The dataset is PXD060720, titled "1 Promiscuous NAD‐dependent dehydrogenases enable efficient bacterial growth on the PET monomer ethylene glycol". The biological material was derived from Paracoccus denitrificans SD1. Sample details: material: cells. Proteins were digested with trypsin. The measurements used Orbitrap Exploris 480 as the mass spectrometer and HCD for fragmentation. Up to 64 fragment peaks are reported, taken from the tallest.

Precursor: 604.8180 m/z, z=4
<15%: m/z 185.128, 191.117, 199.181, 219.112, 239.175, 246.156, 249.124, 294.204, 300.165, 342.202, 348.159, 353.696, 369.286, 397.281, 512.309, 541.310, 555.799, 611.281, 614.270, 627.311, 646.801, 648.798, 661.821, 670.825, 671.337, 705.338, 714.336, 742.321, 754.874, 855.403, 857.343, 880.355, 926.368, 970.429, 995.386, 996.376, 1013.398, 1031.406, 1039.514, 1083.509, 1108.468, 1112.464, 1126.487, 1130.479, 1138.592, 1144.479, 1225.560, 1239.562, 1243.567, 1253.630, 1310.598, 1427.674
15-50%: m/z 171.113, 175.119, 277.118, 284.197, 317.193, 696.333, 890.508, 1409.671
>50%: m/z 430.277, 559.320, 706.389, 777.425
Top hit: VALIDGAFHDVDSSVLAFEIAAR
Confidence in the match: 99%
Mods: none
Formula: C109H170N28O34
Calculated monoisotopic mass: 2415.2434 Da
Mass error: -0.2 ppm
Share of listed intensity explained: 79%
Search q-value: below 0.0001
Protein match: Elongation factor G (fusA, A1B023)
Location: 580-602
Precursor neutral mass: 2415.243 Da
Fragment annotation: 175.119 [y_1]; 246.156 [y_2]; 317.193 [y_3]; 430.277 [y_4]; 559.320 [y_5]; 706.389 [y_6]; 353.696 [y_6^2]; 777.425 [y_7]; 890.508 [y_8]; 171.113 [b_2]; 284.197 [b_3]; 397.281 [b_4]; 512.309 [b_5]; 1039.514 [b_10]; 1138.592 [b_11]; 627.311 [b_12^2]; 670.825 [b_13^2]; 1427.674 [b_14]; 714.336 [b_14^2]; 300.165 [y_3-17]; 541.310 [y_5-18]; 661.821 [b_13-18^2]; 1409.671 [b_14-18]; 705.338 [b_14-18^2]; 754.874 [b_15-18^2]; 369.286 [a_4]; 185.128 [int(AL)]; 191.117 [int(AF-28)]; 219.112 [int(AF)]; 249.124 [int(FE-28)]; 277.118 [int(FE)]; 342.202 [int(LID)]